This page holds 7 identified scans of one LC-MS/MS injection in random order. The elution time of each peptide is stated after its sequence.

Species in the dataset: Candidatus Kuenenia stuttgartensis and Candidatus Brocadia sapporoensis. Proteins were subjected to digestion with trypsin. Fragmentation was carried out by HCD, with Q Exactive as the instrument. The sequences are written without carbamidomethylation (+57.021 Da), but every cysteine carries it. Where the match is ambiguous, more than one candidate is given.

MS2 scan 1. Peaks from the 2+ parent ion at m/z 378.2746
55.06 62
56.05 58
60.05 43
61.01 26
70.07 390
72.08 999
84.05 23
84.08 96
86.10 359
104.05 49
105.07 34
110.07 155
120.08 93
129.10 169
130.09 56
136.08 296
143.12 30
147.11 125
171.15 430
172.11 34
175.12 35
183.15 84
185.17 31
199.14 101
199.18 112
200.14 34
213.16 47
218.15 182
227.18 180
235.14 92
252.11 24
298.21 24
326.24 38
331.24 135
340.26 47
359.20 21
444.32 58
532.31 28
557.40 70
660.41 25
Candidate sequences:
#1 VVIIIAK - very high
Annotation:
imm V 72.08
imm K-NH3 84.08
imm L/I 86.10
y1-H2O 129.10
y1-NH3 130.09
y1 147.11
a2 171.15
int(VI-CO) 185.17
b2 199.14
int(II-CO) 199.18
y2-H2O 200.14
int(VI) 213.16
y2 218.15
int(II) 227.18
int(IIA) 298.21
int(VII) 326.24
y3 331.24
int(III) 340.26
y4 444.32
y5 557.40
RT (min): 36.1

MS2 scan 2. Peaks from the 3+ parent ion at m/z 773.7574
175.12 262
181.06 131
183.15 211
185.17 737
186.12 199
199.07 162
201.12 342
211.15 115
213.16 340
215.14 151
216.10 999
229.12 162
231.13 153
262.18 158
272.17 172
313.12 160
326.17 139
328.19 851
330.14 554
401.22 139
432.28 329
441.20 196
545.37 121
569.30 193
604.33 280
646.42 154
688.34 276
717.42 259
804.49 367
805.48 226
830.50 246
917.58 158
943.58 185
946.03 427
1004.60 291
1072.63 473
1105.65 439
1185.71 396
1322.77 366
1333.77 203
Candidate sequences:
#1 SQNVPIDDKHIEIIIGQMLR - very high
Annotation:
y1 175.12
int(PI-CO) 183.15
b2-NH3 199.07
int(ID-CO) 201.12
int(PI) 211.15
b2 216.10
int(ID) 229.12
b3-NH3 313.12
int(PID) 326.17
b3 330.14
int(PIDD) 441.20
int(PIDDK) 569.30
y5 604.33
y6 717.42
y7 830.50
y8 943.58
y16 2+ 946.03
y9 1072.63
y10 1185.71
y11 1322.77
RT (min): 100.3

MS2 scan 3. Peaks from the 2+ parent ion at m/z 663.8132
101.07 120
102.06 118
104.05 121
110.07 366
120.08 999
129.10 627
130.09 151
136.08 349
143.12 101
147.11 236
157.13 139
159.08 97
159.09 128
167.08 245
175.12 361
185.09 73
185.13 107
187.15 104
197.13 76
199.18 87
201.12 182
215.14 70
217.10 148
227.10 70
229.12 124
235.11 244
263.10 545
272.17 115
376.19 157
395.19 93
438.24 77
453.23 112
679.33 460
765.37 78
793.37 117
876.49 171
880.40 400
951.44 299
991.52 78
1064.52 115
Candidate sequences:
#1 FDLASNPEFMR - very high
Annotation:
imm E 102.06
imm M 104.05
imm F 120.08
int(LA-CO) 157.13
int(AS) 159.08
y1 175.12
int(LA) 185.13
int(DL-CO) 201.12
int(PE) 227.10
int(DL) 229.12
a2 235.11
b2 263.10
b3 376.19
y3 453.23
y5 679.33
y6 793.37
y7 880.40
y8 951.44
y9 1064.52
RT (min): 73.7

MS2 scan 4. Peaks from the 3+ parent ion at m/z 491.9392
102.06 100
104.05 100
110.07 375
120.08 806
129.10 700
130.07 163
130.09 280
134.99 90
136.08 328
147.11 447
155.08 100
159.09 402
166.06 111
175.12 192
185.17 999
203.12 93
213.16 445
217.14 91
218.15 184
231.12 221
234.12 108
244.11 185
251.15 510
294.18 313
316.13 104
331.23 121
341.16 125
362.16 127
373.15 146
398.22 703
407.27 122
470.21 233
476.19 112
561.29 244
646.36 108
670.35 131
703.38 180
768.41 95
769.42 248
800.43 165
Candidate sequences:
#1 LHFYLPGWEIAK - very high
Annotation:
imm E 102.06
imm H 110.07
imm F 120.08
y1-H2O 129.10
y1-NH3 130.09
imm Y 136.08
y1 147.11
int(PG) 155.08
imm W 159.09
y2 218.15
int(GW) 244.11
b2 251.15
int(WE) 316.13
y3 331.23
int(PGW) 341.16
int(GWE) 373.15
b3 398.22
int(PGWE) 470.21
b4 561.29
y5 646.36
y6 703.38
y7 800.43
RT (min): 87.1

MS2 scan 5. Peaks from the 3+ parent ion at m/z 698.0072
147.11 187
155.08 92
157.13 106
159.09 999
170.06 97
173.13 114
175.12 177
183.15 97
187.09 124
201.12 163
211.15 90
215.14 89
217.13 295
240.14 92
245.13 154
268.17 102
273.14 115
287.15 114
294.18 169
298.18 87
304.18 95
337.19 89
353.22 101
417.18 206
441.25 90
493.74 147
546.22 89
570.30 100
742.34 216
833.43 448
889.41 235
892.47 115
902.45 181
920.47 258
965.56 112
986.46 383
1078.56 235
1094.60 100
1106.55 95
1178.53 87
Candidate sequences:
#1 FRLPFGDSWPFGDEFFK - very high
Annotation:
y1 147.11
imm W 159.09
int(LP-CO) 183.15
int(LP) 211.15
int(PF-CO) 217.13
int(PF) 245.13
b2-NH3 287.15
y2 294.18
b2 304.18
int(PFGD) 417.18
y3 441.25
y8 2+ 493.74
int(PFGDE) 546.22
y4 570.30
y6 742.34
b7 833.43
y7 889.41
a8 892.47
b8-H2O 902.45
b8 920.47
y8 986.46
a9 1078.56
b9 1106.55
RT (min): 104.8

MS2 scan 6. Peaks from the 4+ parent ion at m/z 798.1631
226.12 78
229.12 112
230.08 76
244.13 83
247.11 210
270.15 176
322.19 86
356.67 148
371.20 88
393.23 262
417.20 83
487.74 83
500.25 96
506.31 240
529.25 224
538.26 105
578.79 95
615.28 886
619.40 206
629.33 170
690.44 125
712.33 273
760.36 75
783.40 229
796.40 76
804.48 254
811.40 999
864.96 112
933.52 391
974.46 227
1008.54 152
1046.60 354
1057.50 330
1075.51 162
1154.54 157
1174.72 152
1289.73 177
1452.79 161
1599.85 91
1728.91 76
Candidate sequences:
#1 RVDEDPVYTVSTVEFYDKLENALIAFR - very high
Annotation:
int(VE) 229.12
int(DK) 244.13
y2 322.19
b6 2+ 356.67
b3 371.20
y3 393.23
int(STVE) 417.20
b8 2+ 487.74
b4 500.25
y4 506.31
b9-H2O 2+ 529.25
b9 2+ 538.26
b10-H2O 2+ 578.79
b5 615.28
y5 619.40
y6 690.44
b6 712.33
a7 783.40
y7 804.48
b7 811.40
y14 2+ 864.96
y8 933.52
b8 974.46
y17 2+ 1008.54
y9 1046.60
b9-H2O 1057.50
b9 1075.51
y11 1289.73
y12 1452.79
y13 1599.85
y14 1728.91
RT (min): 104.9

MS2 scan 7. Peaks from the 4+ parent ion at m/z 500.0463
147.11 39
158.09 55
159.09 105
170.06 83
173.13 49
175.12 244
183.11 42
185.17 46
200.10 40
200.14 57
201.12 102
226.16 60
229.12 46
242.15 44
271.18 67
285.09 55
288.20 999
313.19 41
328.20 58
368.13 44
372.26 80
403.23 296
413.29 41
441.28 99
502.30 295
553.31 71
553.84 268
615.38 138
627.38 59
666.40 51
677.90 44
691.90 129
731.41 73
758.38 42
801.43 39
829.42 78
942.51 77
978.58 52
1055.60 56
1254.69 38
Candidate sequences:
#1 KAQLLALRPDFEIVDLR - very high
Annotation:
y1-NH3 158.09
y1 175.12
b2-NH3 183.11
int(AQ) 200.10
b2 200.14
int(DL-CO) 201.12
int(DL) 229.12
int(QL) 242.15
y2-NH3 271.18
y2 288.20
int(AQL) 313.19
b3 328.20
y3 403.23
a4 413.29
b4 441.28
y4 502.30
b10 2+ 553.84
y5 615.38
b11 2+ 627.38
b12 2+ 691.90
RT (min): 86.4